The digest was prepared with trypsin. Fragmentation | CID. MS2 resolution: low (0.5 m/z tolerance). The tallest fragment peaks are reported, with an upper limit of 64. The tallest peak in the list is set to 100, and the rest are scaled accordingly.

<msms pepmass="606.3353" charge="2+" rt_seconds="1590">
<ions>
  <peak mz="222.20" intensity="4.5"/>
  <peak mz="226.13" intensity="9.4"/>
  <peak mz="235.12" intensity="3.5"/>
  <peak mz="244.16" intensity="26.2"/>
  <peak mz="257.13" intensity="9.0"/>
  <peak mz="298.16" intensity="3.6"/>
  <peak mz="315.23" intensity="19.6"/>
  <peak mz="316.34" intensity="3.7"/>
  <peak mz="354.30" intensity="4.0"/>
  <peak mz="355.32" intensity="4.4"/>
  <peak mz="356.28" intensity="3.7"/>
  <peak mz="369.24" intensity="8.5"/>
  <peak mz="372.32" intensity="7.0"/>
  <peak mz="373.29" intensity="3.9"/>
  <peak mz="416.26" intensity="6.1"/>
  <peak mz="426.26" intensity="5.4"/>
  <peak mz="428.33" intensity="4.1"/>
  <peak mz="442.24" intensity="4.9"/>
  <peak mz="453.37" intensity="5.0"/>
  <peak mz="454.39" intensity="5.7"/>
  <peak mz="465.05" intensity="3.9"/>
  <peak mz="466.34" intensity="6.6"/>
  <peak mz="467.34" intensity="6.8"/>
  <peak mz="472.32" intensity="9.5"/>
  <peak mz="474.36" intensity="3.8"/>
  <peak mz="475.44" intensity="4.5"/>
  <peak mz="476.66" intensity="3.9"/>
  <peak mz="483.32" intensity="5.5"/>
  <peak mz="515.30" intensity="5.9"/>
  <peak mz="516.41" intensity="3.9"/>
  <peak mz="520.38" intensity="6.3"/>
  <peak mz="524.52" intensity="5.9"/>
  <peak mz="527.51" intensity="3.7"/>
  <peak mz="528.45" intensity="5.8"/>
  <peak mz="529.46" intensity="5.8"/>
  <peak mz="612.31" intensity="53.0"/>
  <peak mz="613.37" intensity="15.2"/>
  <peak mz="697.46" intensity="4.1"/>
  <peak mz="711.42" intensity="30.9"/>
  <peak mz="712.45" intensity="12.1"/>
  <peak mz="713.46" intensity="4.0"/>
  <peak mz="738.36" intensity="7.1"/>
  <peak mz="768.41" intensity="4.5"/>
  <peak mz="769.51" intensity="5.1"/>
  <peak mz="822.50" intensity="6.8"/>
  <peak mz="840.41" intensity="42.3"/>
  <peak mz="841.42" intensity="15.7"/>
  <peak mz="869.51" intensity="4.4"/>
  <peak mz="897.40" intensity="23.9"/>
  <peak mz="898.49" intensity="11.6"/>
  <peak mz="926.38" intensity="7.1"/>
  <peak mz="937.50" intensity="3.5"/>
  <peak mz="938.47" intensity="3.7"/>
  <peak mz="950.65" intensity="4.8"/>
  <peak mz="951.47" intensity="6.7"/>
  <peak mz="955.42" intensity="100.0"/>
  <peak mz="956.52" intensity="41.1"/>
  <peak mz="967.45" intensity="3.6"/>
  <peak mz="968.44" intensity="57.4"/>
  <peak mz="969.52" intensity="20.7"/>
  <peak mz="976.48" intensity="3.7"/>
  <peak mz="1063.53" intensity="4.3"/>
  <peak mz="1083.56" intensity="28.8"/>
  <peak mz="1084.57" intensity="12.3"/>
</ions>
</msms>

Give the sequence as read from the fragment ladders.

The neutral mass calculated from the precursor m/z 606.3353 and charge 2+ is 1210.656 Da.

The y series goes from the C-terminus, and its starting value is water plus a proton (19.018):
y2 244.16: +225.14 = a gap, perhaps K/Q + P
y3 315.23: +71.07 = A
y5 515.30: +200.07 = a gap, perhaps A + E, or L/I + S, or T + V
y6 612.31: +97.01 = P
y7 711.42: +99.11 = V
y8 840.41: +128.99 = E
y9 955.42: +115.01 = D
y10 1083.56: +128.14 = K/Q
Last y -> MH+ (whole peptide): 128.10 = K/Q

b series | from N-terminus | start H+ (1.007):
b2 257.13: +256.12 = perhaps K/Q + K/Q
b3 372.32: +115.19 = D
b(n) 697.46: +325.14 = a gap of unknown composition
b(n) 768.41: +70.95 = A
b(n) 897.40: +128.99 = E
b(n) 968.44: +71.04 = A
Last b ion to MH+ minus water: 225.21 = a gap, perhaps K/Q + P

Result: (K/Q)(K/Q)DEVPAEA[gap 225.14], incomplete where a mass is shown.

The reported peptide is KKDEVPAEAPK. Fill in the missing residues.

225.14: PK, 225.148 by calculation
Its calculated mass is 1210.656 Da, and the precursor gives 1210.656.

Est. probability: 99%
Interpreted peaks: 955.42 -> y9; 968.44 -> b9; 612.31 -> y6; 840.41 -> y8; 956.52 -> y9 isotope; 711.42 -> y7; 1083.56 -> y10; 244.16 -> y2; 897.40 -> b8; 969.52 -> b9 isotope; 315.23 -> y3; 841.42 -> y8 isotope; 613.37 -> y6 isotope; 1084.57 -> y10 isotope; 712.45 -> y7 isotope; 898.49 -> b8 isotope; 226.13 -> y2-H2O; 257.13 -> b2; 372.32 -> b3; 822.50 -> y8-H2O; 951.47 -> b9-NH3; 515.30 -> y5; 483.32 -> b4-H2O; 426.26 -> y4-H2O; 768.41 -> b7; 697.46 -> b6; 354.30 -> b3-H2O; 938.47 -> y9-NH3; 937.50 -> y9-H2O